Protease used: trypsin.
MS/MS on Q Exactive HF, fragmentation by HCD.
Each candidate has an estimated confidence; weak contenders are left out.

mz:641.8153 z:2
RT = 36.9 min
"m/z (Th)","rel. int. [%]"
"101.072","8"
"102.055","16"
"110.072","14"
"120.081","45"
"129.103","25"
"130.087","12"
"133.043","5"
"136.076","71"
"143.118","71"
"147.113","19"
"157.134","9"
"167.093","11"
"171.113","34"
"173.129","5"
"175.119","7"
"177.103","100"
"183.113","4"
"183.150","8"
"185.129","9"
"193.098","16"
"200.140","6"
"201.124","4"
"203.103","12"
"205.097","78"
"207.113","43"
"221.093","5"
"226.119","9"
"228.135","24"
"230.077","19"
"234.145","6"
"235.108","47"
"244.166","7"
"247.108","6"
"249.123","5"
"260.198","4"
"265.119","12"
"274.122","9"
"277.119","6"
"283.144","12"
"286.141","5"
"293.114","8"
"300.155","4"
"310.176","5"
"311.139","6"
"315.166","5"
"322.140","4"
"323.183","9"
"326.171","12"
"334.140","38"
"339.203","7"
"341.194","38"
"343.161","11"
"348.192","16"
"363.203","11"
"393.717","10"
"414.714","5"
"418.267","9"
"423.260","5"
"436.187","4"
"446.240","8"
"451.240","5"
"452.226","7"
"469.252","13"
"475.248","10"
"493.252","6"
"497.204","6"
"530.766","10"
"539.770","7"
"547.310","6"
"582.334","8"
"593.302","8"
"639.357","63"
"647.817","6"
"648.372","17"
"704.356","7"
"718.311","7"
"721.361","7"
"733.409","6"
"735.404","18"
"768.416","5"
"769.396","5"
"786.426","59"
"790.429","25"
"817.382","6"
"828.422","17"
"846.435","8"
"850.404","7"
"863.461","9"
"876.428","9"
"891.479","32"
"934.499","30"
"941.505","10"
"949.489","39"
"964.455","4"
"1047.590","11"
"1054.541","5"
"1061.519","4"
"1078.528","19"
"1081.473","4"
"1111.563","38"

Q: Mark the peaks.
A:
m/z 147.113: y1 +K
m/z 341.194: y2 +H(cam)
m/z 469.252: y3 +Q
m/z 582.334: y4 +I
m/z 639.357: y5 +G
m/z 786.426: y6 +F
m/z 393.717: y6^2
m/z 949.489: y7 +Y
m/z 475.248: y7^2
m/z 1078.528: y8 +E
m/z 539.770: y8^2
m/z 205.097: b2 +GF
m/z 334.140: b3 +E
m/z 497.204: b4 +Y
m/z 129.103: y1-H2O
m/z 130.087: y1-NH3
m/z 323.183: y2-H2O
m/z 451.240: y3-H2O
m/z 452.226: y3-NH3
m/z 769.396: y6-NH3
m/z 530.766: y8-H2O^2
m/z 177.103: a2
m/z 143.118: internal GI-CO
m/z 171.113: internal GI
m/z 249.123: internal FE-CO
m/z 265.119: internal EY-CO
m/z 277.119: internal FE
m/z 283.144: internal YF-CO
m/z 293.114: internal EY
m/z 311.139: internal YF
m/z 446.240: internal FGIQ
m/z 493.252: internal GIQH(cam)
m/z 101.072: Imm-Q
m/z 102.055: Imm-E
m/z 110.072: Imm-H
m/z 120.081: Imm-F
m/z 136.076: Imm-Y

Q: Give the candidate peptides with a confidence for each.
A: GFEYFGIQH(cam)K
Est. probability: 90%

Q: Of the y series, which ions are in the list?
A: y1, y2, y3, y4, y5, y6, y7 and y8.

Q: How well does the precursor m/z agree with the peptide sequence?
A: theoretical_mz=641.8144; error=+1.4 ppm.

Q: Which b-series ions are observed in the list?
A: b2, b3 and b4.

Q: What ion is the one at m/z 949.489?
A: It is y7 at m/z 949.489: the last 7 residues (YFGIQHK), charge 1+.